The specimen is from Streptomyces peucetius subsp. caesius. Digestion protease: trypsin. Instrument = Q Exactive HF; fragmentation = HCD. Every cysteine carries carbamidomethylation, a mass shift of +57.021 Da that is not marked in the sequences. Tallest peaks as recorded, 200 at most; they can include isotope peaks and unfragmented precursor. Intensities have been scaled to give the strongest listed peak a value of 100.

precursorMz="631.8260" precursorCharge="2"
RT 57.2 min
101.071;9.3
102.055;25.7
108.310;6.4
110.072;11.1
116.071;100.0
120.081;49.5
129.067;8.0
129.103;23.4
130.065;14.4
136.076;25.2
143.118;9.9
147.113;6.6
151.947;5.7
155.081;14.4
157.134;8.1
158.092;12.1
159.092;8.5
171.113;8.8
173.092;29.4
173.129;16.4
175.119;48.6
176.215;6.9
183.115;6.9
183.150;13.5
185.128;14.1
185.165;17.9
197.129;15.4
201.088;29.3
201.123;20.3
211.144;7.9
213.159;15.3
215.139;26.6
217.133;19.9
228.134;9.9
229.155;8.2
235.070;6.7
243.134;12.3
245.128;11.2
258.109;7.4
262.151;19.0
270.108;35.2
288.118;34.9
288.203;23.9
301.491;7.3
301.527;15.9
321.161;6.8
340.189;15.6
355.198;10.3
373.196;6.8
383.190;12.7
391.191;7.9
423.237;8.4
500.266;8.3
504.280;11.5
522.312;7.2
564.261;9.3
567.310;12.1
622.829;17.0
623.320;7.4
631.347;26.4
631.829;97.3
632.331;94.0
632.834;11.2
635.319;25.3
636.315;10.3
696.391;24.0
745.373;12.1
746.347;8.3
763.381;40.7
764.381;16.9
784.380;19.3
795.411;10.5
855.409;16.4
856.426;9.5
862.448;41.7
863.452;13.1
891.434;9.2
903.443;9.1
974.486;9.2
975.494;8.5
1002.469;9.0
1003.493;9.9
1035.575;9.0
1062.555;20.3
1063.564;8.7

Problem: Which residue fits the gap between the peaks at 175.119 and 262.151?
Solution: The peaks are 87.032 apart, matching serine (S) with residue mass 87.032.

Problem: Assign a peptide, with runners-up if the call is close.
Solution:
* AESLVQMLESR: 99%

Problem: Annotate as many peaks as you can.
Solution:
p²⁺ 631.829
p²⁺+i 632.331
y1 175.119
y7 862.448
y6 763.381
b3-H2O 270.108
b3 288.118
a2 173.092
b2 201.088
imm. E 102.055
y5 635.319
y9 1062.555
y2 262.151
p-H2O²⁺ 622.829
y6+i 764.381
y7+i 863.452
b4-H2O 383.190
y1-NH3 158.092
y6-H2O 745.373
y4 504.280
y2-NH3 245.128
p²⁺+2i 632.834
imm. Q 101.071
y9+i 1063.564
b5 500.266
y6-NH3 746.347
y3 391.191
p-NH3²⁺ 623.320

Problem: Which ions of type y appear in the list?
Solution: y1, y2, y3, y4, y5, y6, y7 and y9.

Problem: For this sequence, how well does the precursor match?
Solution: Computed m/z 631.8241, giving +3.0 ppm error.

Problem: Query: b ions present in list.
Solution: b2, b3 and b5.

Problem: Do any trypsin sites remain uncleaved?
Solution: Zero.